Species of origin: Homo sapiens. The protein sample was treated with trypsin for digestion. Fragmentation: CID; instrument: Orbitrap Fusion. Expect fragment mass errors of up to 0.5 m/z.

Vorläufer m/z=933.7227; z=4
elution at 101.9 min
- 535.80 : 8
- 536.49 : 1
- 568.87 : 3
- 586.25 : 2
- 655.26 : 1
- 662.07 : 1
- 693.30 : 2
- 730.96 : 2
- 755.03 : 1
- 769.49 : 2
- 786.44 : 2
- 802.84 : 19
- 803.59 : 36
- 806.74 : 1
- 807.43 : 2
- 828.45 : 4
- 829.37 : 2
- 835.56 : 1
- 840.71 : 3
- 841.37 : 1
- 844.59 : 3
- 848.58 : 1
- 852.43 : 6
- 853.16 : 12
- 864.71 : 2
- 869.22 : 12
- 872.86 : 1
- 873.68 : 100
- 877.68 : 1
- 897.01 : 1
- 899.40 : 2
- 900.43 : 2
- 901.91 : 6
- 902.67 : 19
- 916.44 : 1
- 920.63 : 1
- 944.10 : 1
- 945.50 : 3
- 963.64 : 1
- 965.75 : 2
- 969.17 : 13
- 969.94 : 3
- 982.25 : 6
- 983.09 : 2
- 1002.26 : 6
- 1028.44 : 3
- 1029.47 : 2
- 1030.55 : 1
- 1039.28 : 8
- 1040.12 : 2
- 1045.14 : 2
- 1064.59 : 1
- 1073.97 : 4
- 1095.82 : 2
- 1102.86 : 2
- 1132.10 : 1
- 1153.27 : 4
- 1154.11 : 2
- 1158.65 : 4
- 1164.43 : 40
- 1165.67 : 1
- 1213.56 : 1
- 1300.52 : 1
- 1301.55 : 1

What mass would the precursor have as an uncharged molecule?
It is 3730.862 Da, since (m/z − 1.00728) × 4 gives that value.

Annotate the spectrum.
- 730.96: y17^3
- 802.84: y12^2
- 840.71: y20^3
- 852.43: y13^2
- 969.17: y24^3
- 982.25: y15^2
- 1028.44: b10
- 1029.47: b10 iso1
- 1039.28: y16^2
- 1095.82: y17^2
- 1153.27: y18^2

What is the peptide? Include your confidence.
IEPSSSQVAEGQTLDLNC[Carbamidomethyl]VVPGQSHAQVTWHK[TMT6plex] (99%)

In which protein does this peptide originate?
Basement membrane-specific heparan sulfate proteoglycan core protein (HSPG2, P98160), residues 2345 to 2376.

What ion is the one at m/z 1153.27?
Peak at m/z 1153.27, assigned y18^2: the last 18 residues (DLNCVVPGQSHAQVTWHK), charge 2+.

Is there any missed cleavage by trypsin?
Zero missed sites.